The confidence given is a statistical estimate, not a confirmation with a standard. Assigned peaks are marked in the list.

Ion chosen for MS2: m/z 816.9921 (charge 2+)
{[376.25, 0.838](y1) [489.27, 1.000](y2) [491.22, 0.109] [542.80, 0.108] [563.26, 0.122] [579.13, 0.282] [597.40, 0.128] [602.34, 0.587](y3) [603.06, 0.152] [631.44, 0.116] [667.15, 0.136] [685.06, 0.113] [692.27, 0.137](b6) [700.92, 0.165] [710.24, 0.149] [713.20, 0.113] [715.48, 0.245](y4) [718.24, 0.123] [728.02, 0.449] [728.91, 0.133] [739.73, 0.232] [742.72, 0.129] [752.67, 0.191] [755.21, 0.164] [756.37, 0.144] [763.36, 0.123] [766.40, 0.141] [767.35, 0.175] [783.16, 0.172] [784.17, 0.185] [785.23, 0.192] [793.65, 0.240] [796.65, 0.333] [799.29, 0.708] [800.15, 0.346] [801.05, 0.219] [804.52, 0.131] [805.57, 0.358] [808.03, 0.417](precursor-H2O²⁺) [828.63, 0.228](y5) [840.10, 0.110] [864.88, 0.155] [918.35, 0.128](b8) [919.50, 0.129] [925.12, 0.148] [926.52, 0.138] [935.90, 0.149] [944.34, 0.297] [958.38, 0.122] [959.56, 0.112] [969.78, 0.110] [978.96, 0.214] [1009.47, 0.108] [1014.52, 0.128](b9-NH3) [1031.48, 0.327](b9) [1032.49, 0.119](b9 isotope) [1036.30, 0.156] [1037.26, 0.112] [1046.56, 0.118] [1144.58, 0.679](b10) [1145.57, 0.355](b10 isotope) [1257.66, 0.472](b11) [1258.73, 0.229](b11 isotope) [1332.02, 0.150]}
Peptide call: DVNTDFLLILLK[+229.1629] (confidence 99%)
PTMs: a TMT 6/10/11-plex tag on K12; Molecular formula: C74[13C]4H130N15[15N]O21; Theoretical neutral mass: 1631.9701 Da; Mass error: -0.3 ppm; Bonds covered: 6 of 11; Protein: ATP-dependent RNA helicase DHX30 (DHX30, Q7L2E3); Species: Homo sapiens; Measured neutral mass: 1631.970 Da; Stretches of unproven order: D1-F6

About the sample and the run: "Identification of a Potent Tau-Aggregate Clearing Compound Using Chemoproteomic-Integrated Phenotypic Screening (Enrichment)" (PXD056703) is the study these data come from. The sample originates from Homo sapiens. Chemoproteomic target identification for a tau-aggregate clearing compound: SH-SY5Y cells were treated with photoaffinity/alkyne probe compounds with or without excess competitor compound, and probe-labelled proteins were enriched and quantified by TMT multiplexing. The study aims to find the protein targets (e.g. ER thioredoxin-domain proteins) that mediate tau aggregate clearance. Protein cleavage by trypsin. Instrument = Orbitrap Fusion Lumos; fragmentation = CID. Fragment tolerance: 0.5 m/z.